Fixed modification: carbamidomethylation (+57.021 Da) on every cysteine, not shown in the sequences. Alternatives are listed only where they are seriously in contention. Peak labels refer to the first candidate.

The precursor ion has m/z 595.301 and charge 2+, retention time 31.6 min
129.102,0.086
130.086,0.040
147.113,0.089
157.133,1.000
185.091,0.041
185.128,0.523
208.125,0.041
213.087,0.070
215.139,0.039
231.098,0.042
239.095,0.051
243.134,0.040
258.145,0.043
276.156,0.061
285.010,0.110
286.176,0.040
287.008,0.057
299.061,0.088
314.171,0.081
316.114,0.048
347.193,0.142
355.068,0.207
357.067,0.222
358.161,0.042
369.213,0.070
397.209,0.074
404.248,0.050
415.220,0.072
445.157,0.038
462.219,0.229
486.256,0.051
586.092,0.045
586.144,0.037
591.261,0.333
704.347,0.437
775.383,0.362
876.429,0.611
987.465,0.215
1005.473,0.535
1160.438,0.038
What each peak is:
147.113 y1 +K
276.156 y2 +E
347.193 y3 +A
462.219 y4 +D
591.261 y5 +E
704.347 y6 +I
775.383 y7 +A
876.429 y8 +T
1005.473 y9 +E
185.128 b2 +AL
314.171 b3 +E
415.220 b4 +T
486.256 b5 +A
129.102 y1-18
130.086 y1-17
258.145 y2-18
987.465 y9-18
397.209 b4-18
157.133 a2
286.176 a3
213.087 int ET-18
215.139 int LE-28
231.098 int ET
243.134 int LE
316.114 int EDA
358.161 int IED
445.157 int EDAE
Matches: {"ALETAIEDAEK": "99%"}
Molecular formula: C50H84N12O21; Explained intensity: 83%; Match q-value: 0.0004; Precursor neutral mass: 1188.587 Da; Stretches of unproven order: A1-L2

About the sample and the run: Proteolytic enzyme: trypsin. Spectra from Orbitrap Fusion.